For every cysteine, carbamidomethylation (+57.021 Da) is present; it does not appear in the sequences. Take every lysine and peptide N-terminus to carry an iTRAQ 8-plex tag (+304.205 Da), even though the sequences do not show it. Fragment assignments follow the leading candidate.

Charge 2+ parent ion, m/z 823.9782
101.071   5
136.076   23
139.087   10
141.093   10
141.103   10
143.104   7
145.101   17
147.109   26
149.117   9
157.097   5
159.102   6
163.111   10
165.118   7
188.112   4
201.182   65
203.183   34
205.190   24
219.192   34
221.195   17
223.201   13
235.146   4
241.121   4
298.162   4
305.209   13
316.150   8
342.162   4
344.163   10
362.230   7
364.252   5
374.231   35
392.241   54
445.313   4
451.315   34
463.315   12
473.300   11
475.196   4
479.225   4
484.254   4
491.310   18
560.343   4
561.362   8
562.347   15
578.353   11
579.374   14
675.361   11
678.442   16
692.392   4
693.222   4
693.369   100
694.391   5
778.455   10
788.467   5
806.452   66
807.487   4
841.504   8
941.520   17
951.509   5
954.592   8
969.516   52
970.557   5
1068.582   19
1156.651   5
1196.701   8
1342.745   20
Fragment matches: 451.315 -> y1 +K; 579.374 -> y2 +Q; 678.442 -> y3 +V; 841.504 -> y4 +Y; 954.592 -> y5 +L; 1156.651 -> y7 +SD; 392.241 -> b1 +S; 491.310 -> b2 +V; 693.369 -> b4 +SD; 806.452 -> b5 +L; 969.516 -> b6 +Y; 1068.582 -> b7 +V; 561.362 -> y2-H2O; 562.347 -> y2-NH3; 473.300 -> b2-H2O; 675.361 -> b4-H2O; 951.509 -> b6-H2O; 364.252 -> a1; 463.315 -> a2; 778.455 -> a5; 941.520 -> a6; 316.150 -> int. SDL; 101.071 -> Q immonium; 136.076 -> Y immonium; 305.209 -> tag ion
Candidates, best first:
  SVSDLYVQK (99%)
PTMs: only the fixed ones
Explained intensity: 54%
Bond coverage: 7 of 8
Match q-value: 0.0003
Residues the ladder does not order: S3-D4

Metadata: Taxonomy: Capra hircus. Experimental condition: strain: Anhui white goat; material: ovary; itraq mix: prepubertal and pubertal ovaries. enzyme=trypsin. Instrument = Q Exactive HF.